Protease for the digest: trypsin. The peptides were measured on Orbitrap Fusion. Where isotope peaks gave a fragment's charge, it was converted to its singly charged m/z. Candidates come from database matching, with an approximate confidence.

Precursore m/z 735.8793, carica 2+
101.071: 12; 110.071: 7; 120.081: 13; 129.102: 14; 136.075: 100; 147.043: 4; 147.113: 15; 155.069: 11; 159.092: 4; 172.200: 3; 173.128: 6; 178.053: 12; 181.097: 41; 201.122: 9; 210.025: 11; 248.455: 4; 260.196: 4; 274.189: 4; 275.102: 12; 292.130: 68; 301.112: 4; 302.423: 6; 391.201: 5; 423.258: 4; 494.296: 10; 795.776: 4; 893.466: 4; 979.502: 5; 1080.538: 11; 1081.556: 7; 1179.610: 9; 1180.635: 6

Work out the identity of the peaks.
147.113  y1+ +K
260.196  y2+ +L
423.258  y3+ +Y
494.296  y4+ +A
979.502  y9+
1080.538  y10+ +T
1179.610  y11+ +V
292.130  b2+ +YQ
391.201  b3+ +V
129.102  y1-H2O+
275.102  b2-NH3+
173.128  int(VT-CO)
201.122  int(VT)
101.071  Q immonium
136.075  Y immonium

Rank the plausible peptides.
#1 YQVTAGELDAYLK, almost certain

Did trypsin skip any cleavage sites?
Count: 0.

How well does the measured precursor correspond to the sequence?
Since the calculated m/z is 735.8774, the error works out to +2.6 ppm.

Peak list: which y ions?
y1, y2, y3, y4, y9, y10 and y11.